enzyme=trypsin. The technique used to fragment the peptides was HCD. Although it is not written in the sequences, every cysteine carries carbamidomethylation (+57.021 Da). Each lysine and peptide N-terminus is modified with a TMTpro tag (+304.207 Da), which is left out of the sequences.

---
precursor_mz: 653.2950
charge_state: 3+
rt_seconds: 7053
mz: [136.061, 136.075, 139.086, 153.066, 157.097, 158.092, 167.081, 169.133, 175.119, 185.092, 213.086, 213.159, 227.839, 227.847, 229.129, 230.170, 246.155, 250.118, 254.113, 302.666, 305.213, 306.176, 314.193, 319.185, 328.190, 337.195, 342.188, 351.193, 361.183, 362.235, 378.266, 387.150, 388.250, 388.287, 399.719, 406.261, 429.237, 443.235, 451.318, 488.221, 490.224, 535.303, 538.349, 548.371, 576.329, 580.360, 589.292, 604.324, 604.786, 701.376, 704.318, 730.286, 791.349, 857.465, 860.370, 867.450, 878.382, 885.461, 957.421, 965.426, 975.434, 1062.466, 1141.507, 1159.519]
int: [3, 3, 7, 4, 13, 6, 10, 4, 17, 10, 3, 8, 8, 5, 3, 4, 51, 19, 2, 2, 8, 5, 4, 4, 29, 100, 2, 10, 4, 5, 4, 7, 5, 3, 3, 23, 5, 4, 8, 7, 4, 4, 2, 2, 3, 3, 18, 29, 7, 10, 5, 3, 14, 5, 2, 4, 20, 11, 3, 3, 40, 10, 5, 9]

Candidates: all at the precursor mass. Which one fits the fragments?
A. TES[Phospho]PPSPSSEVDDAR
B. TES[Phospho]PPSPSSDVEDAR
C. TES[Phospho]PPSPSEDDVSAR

Answer: B
Matched b and y fragment ions: 12 for A, 14 for B and 10 for C.

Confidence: 99%
Peak identities: 246.16 (y2) | 975.43 (y9) | 604.32 (b3-H3PO4) | 406.26 (b1) | 878.38 (y8) | 589.29 (y5) | 175.12 (y1) | 791.35 (y7) | 157.10 (internal-PS-CO) | 885.46 (b6-H3PO4) | 167.08 (internal-PS-H2O) | 701.38 (b4-H3PO4) | 185.09 (internal-PS) | 1062.47 (y10) | 1159.52 (y11) | 305.21 (intact tag) | 488.22 (y9²⁺) | 387.15 (internal-PSSD) | 158.09 (y1-NH3) | 1141.51 (y11-H2O) | 704.32 (y6) | 490.22 (y4) | 361.18 (y3) | 535.30 (b2) | 378.27 (a1) | 229.13 (y2-NH3) | 957.42 (y9-H2O) | 965.43 (b6-H2O) | 860.37 (y8-H2O)